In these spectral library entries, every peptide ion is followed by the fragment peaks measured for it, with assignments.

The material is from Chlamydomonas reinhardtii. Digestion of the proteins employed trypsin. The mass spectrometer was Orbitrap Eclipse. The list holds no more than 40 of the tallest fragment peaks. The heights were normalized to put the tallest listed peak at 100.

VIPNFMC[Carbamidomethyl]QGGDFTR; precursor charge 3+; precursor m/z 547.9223
181.514	100	?
185.165	81	a2
201.123	11	?
212.103	38	internal PN
213.160	31	b2
229.118	14	?
239.482	11	?
322.797	11	?
359.171	58	internal PNF
360.619	10	?
418.667	10	?
421.212	11	?
423.236	27	y3
462.217	16	?
462.614	10	?
470.701	11	y8(2+)
471.202	15	?
490.211	17	internal PNFM
538.263	19	y4
595.284	33	y5
650.325	30	?
652.305	66	y6
682.174	11	?
706.787	11	y12-NH3(2+)
706.868	24	?
707.792	18	?
715.303	49	y12(2+)
715.805	55	y12(2+) isotope
726.264	11	?
732.382	11	?
763.337	20	y7-NH3
764.380	15	?
780.364	29	y7
923.365	14	y8-NH3
940.394	20	y8
1071.433	14	y9
1072.439	15	y9 isotope
1218.504	13	y10
1458.422	10	?
1702.469	12	?
Confidence in the match: 0.99